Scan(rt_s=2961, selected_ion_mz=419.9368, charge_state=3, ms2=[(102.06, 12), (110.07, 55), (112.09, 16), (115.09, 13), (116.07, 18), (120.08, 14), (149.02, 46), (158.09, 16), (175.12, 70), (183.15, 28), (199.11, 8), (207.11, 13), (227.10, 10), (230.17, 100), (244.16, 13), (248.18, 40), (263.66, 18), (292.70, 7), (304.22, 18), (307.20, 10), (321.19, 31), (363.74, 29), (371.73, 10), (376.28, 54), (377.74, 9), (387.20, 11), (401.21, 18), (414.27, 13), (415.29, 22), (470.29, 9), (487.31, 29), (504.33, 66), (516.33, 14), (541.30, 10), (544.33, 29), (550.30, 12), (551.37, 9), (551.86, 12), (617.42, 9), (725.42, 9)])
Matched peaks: y1 (376.28) | y2 (504.33) | y3 (617.42) | b2 (415.29) | b3 (544.33) | b4 2+ (321.19) | b5 2+ (377.74) | y2-NH3 (487.31) | y2-NH3 2+ (244.16) | b3-H2O 2+ (263.66) | a3 (516.33) | imm E (102.06) | whole tag (230.17)
Putative peptide: GK(tmt)EPIQK(tmt) [98%]
Elemental formula: C51[13C]8H102N12[15N]2O15
Calculated monoisotopic mass: 1256.7858 Da
Explained intensity: 44%
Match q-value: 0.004
Observed mass: 1256.789 Da
Order not fixed by the main ion series: G1-K2

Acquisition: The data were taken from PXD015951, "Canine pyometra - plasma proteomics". The sample was sourced from Canis lupus familiaris. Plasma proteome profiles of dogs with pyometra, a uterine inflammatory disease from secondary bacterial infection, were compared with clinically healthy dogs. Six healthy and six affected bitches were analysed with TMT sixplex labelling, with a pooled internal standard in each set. Sample details: material: blood plasma. The proteins were cleaved with trypsin. For these measurements the instrument was Q Exactive Plus.